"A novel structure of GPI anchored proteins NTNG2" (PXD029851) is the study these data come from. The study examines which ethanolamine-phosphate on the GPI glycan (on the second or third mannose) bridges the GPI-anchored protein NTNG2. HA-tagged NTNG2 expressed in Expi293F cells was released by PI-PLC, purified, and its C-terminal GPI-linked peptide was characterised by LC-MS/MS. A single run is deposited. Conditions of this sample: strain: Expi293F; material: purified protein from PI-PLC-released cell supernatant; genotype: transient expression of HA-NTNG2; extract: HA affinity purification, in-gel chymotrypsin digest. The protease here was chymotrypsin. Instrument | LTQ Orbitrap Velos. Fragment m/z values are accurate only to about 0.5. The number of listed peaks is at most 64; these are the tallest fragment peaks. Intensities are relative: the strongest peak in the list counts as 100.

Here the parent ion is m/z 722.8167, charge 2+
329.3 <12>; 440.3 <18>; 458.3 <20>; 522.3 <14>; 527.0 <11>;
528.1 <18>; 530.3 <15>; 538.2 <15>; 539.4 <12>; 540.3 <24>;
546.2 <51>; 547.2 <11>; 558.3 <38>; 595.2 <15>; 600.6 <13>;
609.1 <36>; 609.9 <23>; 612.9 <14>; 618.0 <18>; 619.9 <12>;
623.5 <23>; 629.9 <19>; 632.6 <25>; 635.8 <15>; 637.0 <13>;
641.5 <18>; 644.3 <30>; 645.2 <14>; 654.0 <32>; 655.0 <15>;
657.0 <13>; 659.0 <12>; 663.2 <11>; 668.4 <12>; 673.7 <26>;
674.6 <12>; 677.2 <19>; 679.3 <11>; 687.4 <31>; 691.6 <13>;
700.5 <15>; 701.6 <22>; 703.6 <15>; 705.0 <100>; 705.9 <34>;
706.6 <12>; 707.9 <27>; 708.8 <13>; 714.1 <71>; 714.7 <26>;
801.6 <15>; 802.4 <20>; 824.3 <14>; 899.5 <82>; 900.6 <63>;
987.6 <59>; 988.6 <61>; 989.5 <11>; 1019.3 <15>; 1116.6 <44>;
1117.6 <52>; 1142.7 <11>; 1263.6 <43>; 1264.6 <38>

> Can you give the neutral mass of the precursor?
The m/z less the proton mass (1.00728), all multiplied by 2, is 1443.619 Da.

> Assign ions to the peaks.
329.3 y2; 458.3 y3; 644.3 y4; 899.5 y7; 546.2 b5; 700.5 b7; 801.6 b8; 987.6 b9; 1116.6 b10; 1263.6 b11; 440.3 y3-H2O; 714.1 parent-H2O²⁺; 547.2 b5 isotope; 645.2 y4 isotope; 1264.6 b11 isotope

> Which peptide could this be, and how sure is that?
1. VTTDEGPTWEFY, very high, 99%

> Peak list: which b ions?
b5, b7, b8, b9, b10 and b11.

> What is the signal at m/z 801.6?
m/z 801.6 is due to b8, that is, the first 8 residues (VTTDEGPT), charge 1+.